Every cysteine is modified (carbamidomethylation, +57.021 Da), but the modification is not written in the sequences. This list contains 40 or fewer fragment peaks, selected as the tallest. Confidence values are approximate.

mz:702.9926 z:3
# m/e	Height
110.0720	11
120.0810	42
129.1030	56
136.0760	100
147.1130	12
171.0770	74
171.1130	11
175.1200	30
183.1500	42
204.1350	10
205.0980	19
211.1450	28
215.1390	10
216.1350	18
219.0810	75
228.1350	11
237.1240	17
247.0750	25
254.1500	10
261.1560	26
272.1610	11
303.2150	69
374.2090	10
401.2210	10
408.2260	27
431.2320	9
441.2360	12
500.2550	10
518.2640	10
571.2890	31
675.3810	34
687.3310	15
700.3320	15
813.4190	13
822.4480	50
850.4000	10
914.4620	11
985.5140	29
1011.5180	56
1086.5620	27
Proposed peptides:
1. DMYGGDESKIPTIEYFGGK, confident, 99%
Molecular formula: C94H139N21O32S; Calculated mass: 2105.9616 Da; Precursor error: -2.7 ppm; Share of listed intensity explained: 58%; Bonds covered: 10 of 18; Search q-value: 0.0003; Source protein: Fatty acid synthase subunit beta (cel-2, V5IMJ4); Position in protein: 1102-1120; Observed mass: 2105.956 Da
Peak labels:
y1 +K: 147.1130
y2 +G: 204.1350
y3 +G: 261.1560
y4 +F: 408.2260
y5 +Y: 571.2890
y6 +E: 700.3320
y7 +I: 813.4190
y8 +T: 914.4620
y9 +P: 1011.5180
b2 +DM: 247.0750
y1-H2O: 129.1030
a2: 219.0810
int(IP-CO): 183.1500
int(FG): 205.0980
int(IP): 211.1450
int(TI): 215.1390
int(SK): 216.1350
int(PTIE): 441.2360
imm(F): 120.0810
imm(Y): 136.0760

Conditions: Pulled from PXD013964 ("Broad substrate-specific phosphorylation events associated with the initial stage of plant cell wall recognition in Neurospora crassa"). Source species: Neurospora crassa. Sample conditions: strain: FGSC 2489; genotype: wild type; medium: Vogel's salts, pre-grown on 2% sucrose; treatment: D-xylose; dose: 2 mM; time: 2 minute. Proteins were proteolysed with trypsin. The instrument was Q Exactive.